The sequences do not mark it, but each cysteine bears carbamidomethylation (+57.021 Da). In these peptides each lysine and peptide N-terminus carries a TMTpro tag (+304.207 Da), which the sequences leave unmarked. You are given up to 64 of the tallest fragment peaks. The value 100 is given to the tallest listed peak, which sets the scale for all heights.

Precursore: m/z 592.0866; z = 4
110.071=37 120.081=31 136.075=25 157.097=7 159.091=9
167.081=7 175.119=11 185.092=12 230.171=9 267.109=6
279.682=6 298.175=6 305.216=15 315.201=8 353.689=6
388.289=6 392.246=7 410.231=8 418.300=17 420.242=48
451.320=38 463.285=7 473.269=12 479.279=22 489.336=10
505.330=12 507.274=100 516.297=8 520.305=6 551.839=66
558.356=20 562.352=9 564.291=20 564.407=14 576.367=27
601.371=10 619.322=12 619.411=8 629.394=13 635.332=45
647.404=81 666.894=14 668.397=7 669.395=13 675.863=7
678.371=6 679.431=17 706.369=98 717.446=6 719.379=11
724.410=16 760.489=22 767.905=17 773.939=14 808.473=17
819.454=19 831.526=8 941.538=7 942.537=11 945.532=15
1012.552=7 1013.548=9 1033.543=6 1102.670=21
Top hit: LASALAPSIYEHEDIK
Estimated confidence: very high
Formula: C95[13C]14H175N21[15N]4O32
Calculated mass: 2364.3186 Da
Error: -0.6 ppm
From protein: DNA replication licensing factor MCM4 (MCM4, P33991)
Taxon: Homo sapiens
Residues the ladder does not order: Y10-E11
Labelled peaks: 110.071 (imm. H), 136.075 (imm. Y), 298.175 (internal PSI), 305.216 (intact tag), 418.300 (b1), 451.320 (y1), 473.269 (y5^2), 489.336 (b2), 558.356 (b3-H2O), 564.407 (y2), 576.367 (b3), 619.322 (y7^2), 619.411 (a4), 629.394 (b4-H2O), 647.404 (b4), 675.863 (y8^2), 679.431 (y3), 719.379 (y9^2), 760.489 (b5), 767.905 (y10^2), 808.473 (y4), 831.526 (b6), 945.532 (y5)

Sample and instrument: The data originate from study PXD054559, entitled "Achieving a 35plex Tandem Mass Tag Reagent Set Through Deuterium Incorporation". The sample was obtained from Homo sapiens. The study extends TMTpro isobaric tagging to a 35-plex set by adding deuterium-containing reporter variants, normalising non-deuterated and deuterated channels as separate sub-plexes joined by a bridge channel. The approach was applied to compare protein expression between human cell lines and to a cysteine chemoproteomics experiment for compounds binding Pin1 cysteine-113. Sample details: material: cells. Proteins were proteolysed with trypsin. The method of fragmentation was HCD.